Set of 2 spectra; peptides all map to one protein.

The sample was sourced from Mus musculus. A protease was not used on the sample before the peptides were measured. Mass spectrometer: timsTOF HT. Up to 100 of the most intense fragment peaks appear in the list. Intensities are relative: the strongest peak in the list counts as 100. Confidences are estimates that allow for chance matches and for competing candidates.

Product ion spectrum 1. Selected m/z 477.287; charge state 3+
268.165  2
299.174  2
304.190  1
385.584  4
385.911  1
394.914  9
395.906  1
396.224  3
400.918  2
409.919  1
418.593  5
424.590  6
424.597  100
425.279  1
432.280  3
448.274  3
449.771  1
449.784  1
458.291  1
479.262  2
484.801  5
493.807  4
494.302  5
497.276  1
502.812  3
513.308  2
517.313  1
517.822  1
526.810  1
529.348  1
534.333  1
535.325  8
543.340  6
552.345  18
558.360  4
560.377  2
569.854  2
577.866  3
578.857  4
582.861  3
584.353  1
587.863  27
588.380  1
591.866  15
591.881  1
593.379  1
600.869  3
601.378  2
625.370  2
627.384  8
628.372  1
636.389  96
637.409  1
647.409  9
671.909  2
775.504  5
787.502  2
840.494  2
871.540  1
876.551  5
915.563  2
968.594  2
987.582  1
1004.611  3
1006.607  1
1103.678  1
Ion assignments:
mz,ion
304.190,y3 +TLA
432.280,y4 +K
560.377,y5 +K
647.409,y6 +S
775.504,y7 +K
876.551,y8 +T
1004.611,y9 +Q
502.812,y9^2+
1103.678,y10 +V
552.345,y10^2+
587.863,y11^2+ +A
636.389,y12^2+ +P
424.597,y12^3+
671.909,y13^2+ +A
448.274,y13^3+
987.582,y9-NH3
493.807,y9-H2O^2+
494.302,y9-NH3^2+
578.857,y11-H2O^2+
627.384,y12-H2O^2+
268.165,PAV internal
299.174,AVQ internal
396.224,PAVQ internal
497.276,PAVQT internal
625.370,PAVQTK internal
Likeliest peptide: SAPAVQTKSKKTLA
Probability correct: 99%

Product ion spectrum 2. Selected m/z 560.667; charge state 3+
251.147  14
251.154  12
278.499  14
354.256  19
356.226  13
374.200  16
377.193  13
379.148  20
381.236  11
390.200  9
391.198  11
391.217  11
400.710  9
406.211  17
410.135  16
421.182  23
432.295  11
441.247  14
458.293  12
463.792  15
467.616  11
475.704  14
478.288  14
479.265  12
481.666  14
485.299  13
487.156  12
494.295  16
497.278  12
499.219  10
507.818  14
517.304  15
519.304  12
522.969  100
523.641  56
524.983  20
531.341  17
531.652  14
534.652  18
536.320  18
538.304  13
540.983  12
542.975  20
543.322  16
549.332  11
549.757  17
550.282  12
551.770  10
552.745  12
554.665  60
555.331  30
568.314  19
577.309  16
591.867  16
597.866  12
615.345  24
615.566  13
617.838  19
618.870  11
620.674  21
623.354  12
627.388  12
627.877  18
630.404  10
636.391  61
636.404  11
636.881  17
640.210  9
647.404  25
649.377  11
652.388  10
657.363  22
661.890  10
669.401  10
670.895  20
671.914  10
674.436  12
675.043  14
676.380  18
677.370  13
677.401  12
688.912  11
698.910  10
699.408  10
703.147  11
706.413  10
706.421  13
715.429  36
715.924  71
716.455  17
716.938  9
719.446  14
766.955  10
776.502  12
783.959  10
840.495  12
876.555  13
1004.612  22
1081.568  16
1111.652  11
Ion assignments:
mz,ion
647.404,y6
876.555,y8 +TK
1004.612,y9 +Q
636.391,y12^2+ +PAV
671.914,y13^2+ +A
715.429,y14^2+ +S
783.959,y15^2+ +H
522.969,y15^3+
251.147,b2 +LH
577.309,b6
676.380,b7 +V
688.912,b13^2+
494.295,y9-NH3^2+
627.388,y12-H2O^2+
627.877,y12-NH3^2+
706.421,y14-H2O^2+
554.665,parent-H2O^3+
840.495,parent^2+
Likeliest peptide: LHSAPAVQTKSKKTLA
Probability correct: 99%

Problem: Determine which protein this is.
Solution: Trifunctional enzyme subunit beta, mitochondrial (Hadhb, Q99JY0).

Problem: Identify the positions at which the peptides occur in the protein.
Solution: LHSAPAVQTKSKKTLA (33-48), SAPAVQTKSKKTLA (35-48).

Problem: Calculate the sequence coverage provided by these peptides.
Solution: 16 of 475 residues covered (3%).